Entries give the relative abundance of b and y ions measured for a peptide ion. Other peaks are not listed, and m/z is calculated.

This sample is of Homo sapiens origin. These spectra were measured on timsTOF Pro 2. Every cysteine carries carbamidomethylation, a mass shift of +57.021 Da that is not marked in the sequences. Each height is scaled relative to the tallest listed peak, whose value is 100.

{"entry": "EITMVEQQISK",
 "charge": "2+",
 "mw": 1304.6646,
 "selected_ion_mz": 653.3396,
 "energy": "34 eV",
 "mass_to_charge": [344.182, 475.287, 603.346, 732.389, 831.392, 831.457, 962.498, 1063.545],
 "intensity": [57, 76, 100, 52, 82, 89, 48, 38],
 "annotation": ["b(3)", "y(4)", "y(5)", "y(6)", "b(7)", "y(7)", "y(8)", "y(9)"]}

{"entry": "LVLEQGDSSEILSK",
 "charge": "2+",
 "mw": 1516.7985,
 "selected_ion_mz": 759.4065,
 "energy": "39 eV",
 "mass_to_charge": [213.160, 455.286, 583.345, 763.420, 935.468, 1063.527, 1192.569, 1305.653],
 "intensity": [100, 53, 57, 33, 78, 47, 7, 38],
 "annotation": ["b(2)", "b(4)", "b(5)", "y(7)", "y(9)", "y(10)", "y(11)", "y(12)"]}

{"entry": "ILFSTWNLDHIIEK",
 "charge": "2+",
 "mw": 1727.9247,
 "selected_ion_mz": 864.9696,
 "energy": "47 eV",
 "mass_to_charge": [227.175, 276.155, 374.244, 389.239, 502.324, 639.382, 754.409, 867.493, 981.536, 1167.616, 1227.616, 1268.663, 1355.695, 1502.764],
 "intensity": [81, 81, 47, 62, 45, 52, 33, 45, 39, 100, 77, 35, 6, 19],
 "annotation": ["b(2)", "y(2)", "b(3)", "y(3)", "y(4)", "y(5)", "y(6)", "y(7)", "y(8)", "y(9)", "b(10)", "y(10)", "y(11)", "y(12)"]}

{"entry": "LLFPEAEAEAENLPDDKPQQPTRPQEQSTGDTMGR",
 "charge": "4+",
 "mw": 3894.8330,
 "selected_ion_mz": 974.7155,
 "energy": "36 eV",
 "mass_to_charge": [374.244, 464.229, 671.376, 871.456, 894.918, 1000.499, 1235.075],
 "intensity": [86, 100, 44, 33, 34, 51, 79],
 "annotation": ["b(3)", "y(4)", "b(6)", "b(8)", "y(16)++", "b(9)", "y(22)++"]}

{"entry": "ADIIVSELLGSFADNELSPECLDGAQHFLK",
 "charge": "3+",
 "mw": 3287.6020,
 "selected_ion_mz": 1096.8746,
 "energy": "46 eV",
 "mass_to_charge": [300.155, 407.265, 413.239, 512.308, 599.340, 672.383, 707.843, 728.383, 743.420, 751.359, 800.441, 841.467, 929.444, 954.551, 986.957, 1011.572, 1022.476, 1096.010, 1098.604, 1139.526, 1168.037, 1224.579, 1281.121, 1389.158, 1414.678],
 "intensity": [31, 53, 33, 64, 35, 31, 100, 80, 31, 38, 46, 27, 47, 40, 37, 25, 43, 40, 31, 23, 9, 33, 43, 27, 17],
 "annotation": ["b(3)", "y(3)", "b(4)", "b(5)", "b(6)", "y(5)", "y(12)++", "b(7)", "y(6)", "y(13)++", "y(7)", "b(8)", "y(16)++", "b(9)", "y(17)++", "b(10)", "y(18)++", "y(19)++", "b(11)", "y(20)++", "y(21)++", "y(22)++", "y(23)++", "y(25)++", "y(12)"]}

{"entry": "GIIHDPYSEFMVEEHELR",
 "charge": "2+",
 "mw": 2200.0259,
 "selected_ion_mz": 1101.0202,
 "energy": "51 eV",
 "mass_to_charge": [417.246, 421.256, 536.283, 554.305, 683.347, 796.399, 812.390, 911.458, 1012.473, 1042.499, 1290.582],
 "intensity": [84, 87, 60, 84, 62, 50, 62, 48, 100, 65, 44],
 "annotation": ["y(3)", "b(4)", "b(5)", "y(4)", "y(5)", "b(7)", "y(6)", "y(7)", "b(9)", "y(8)", "b(11)"]}

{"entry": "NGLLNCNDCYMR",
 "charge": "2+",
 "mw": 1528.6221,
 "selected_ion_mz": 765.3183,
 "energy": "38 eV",
 "mass_to_charge": [285.156, 398.240, 469.223, 629.253, 858.323, 1018.354, 1132.397, 1245.481],
 "intensity": [77, 67, 80, 62, 100, 55, 70, 83],
 "annotation": ["b(3)", "b(4)", "y(3)", "y(4)", "y(6)", "y(7)", "y(8)", "y(9)"]}

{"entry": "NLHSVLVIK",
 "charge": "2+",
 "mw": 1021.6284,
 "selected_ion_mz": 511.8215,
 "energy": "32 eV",
 "mass_to_charge": [359.265, 365.193, 452.225, 472.349, 551.294, 571.418, 658.450, 664.378, 763.446, 795.509, 908.593],
 "intensity": [51, 73, 49, 40, 45, 50, 35, 100, 48, 39, 56],
 "annotation": ["y(3)", "b(3)", "b(4)", "y(4)", "b(5)", "y(5)", "y(6)", "b(6)", "b(7)", "y(7)", "y(8)"]}

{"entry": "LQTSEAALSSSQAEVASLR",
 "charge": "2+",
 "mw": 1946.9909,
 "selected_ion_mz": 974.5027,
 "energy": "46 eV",
 "mass_to_charge": [242.150, 343.198, 375.235, 446.272, 545.341, 559.272, 630.309, 674.383, 701.346, 745.420, 814.430, 873.479, 901.463, 960.511, 988.495, 1047.543, 1134.575, 1247.659, 1318.696, 1389.733, 1403.665],
 "intensity": [100, 51, 56, 18, 54, 45, 95, 45, 41, 54, 19, 75, 39, 54, 14, 86, 67, 31, 86, 12, 34],
 "annotation": ["b(2)", "b(3)", "y(3)", "y(4)", "y(5)", "b(5)", "b(6)", "y(6)", "b(7)", "y(7)", "b(8)", "y(8)", "b(9)", "y(9)", "b(10)", "y(10)", "y(11)", "y(12)", "y(13)", "y(14)", "b(14)"]}